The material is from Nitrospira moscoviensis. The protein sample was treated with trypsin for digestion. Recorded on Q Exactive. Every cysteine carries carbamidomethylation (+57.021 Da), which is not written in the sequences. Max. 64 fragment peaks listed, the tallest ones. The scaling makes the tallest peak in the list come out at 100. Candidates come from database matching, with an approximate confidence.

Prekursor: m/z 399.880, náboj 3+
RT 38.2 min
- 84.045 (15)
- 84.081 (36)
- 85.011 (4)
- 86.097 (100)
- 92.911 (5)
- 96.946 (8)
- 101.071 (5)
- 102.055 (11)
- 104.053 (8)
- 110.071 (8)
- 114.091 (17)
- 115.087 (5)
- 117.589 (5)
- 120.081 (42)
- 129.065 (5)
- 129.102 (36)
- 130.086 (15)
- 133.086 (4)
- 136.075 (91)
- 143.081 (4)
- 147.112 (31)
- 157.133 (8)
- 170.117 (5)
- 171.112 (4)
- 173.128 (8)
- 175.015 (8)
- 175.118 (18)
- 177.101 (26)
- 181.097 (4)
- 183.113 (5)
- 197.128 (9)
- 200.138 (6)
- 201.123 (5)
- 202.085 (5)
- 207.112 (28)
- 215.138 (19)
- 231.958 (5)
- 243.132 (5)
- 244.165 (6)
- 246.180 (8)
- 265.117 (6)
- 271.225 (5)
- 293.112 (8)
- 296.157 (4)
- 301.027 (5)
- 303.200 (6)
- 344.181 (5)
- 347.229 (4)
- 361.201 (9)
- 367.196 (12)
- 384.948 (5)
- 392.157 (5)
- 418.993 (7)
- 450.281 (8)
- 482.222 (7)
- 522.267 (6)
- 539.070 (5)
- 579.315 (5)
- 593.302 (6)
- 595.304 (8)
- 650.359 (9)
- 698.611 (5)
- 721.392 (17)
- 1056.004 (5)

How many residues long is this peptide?
10 amino acid residues.

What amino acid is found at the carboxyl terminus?
Lysine, K.

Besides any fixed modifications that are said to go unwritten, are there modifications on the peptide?
None to report.

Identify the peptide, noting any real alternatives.
AYEIAAEFRK
Reliability: 98%
Other contenders: none

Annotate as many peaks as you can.
84.045 imm. E-H2O | 84.081 imm. K-NH3 | 86.097 imm. L/I | 102.055 imm. E | 115.087 AA-CO internal | 120.081 imm. F | 129.102 y1-H2O | 130.086 y1-NH3 | 136.075 imm. Y | 143.081 AA internal | 147.112 y1 | 207.112 a2 | 215.138 EI-CO internal | 243.132 EI internal | 265.117 YE-CO internal | 293.112 YE internal | 361.201 y6(2+) | 450.281 y3 | 579.315 y4 | 650.359 y5 | 721.392 y6

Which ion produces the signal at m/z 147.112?
Assignment for m/z 147.112: y1, i.e. the last residue (K), charge 1+.